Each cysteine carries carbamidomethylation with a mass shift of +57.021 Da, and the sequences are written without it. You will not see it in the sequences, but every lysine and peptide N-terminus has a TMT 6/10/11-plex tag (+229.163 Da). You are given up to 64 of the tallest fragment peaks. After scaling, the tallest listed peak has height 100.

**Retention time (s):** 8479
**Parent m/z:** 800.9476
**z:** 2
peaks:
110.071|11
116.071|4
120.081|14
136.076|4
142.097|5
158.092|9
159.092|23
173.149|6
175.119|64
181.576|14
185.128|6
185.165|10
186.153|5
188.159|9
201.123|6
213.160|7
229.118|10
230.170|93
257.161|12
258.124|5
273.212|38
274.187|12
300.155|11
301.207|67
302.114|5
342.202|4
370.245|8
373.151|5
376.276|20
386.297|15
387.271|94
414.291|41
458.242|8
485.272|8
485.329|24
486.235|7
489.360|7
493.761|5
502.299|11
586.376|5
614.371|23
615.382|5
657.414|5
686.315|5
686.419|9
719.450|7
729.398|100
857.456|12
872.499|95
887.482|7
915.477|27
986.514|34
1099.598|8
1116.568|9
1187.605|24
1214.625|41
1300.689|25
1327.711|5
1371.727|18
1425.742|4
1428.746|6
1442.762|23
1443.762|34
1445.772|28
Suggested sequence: ALAEDWALDLVR
Confidence: confident
Modified residues: only the fixed ones | Molecular formula: C70[13C]4H118N17[15N]O21 | Calculated monoisotopic mass: 1599.8823 Da | Precursor error: -1.1 ppm | Intensity explained: 80% | Cleavages seen: 11 of 11 | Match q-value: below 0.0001
Ion assignments: 175.119 = y1 +R; 274.187 = y2 +V; 387.271 = y3 +L; 502.299 = y4 +D; 615.382 = y5 +L; 686.419 = y6 +A; 872.499 = y7 +W; 1116.568 = y9 +ED; 1187.605 = y10 +A; 1300.689 = y11 +L; 301.207 = b1 +A; 414.291 = b2 +L; 485.329 = b3 +A; 614.371 = b4 +E; 729.398 = b5 +D; 915.477 = b6 +W; 986.514 = b7 +A; 1099.598 = b8 +L; 1214.625 = b9 +D; 1327.711 = b10 +L; 158.092 = y1-NH3; 257.161 = y2-NH3; 370.245 = y3-NH3; 485.272 = y4-NH3; 273.212 = a1; 386.297 = a2; 586.376 = a4; 887.482 = a6; 185.128 = int LA; 185.165 = int LV-CO; 201.123 = int LD-CO; 213.160 = int LV; 229.118 = int LD; 258.124 = int WA; 300.155 = int ALD; 302.114 = int DW; 342.202 = int LDL; 373.151 = int DWA; 486.235 = int DWAL; 159.092 = imm W; 230.170 = whole tag

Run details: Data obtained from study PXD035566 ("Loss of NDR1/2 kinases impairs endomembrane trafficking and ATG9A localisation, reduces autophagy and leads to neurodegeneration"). In terms of species, the sample is from Mus musculus. The sample: strain: C57BL/6J background; material: hippocampus; time: postnatal day 20; extract: total proteome (phospho-enrichment flow-through), high-pH reversed-phase fraction; tmt mix: 5 control and 5 Ndr1/2 double knockout hippocampi; fraction: high-pH fraction 4. Protease for the digest: trypsin. Spectra were acquired by HCD fragmentation; the instrument was Orbitrap Eclipse.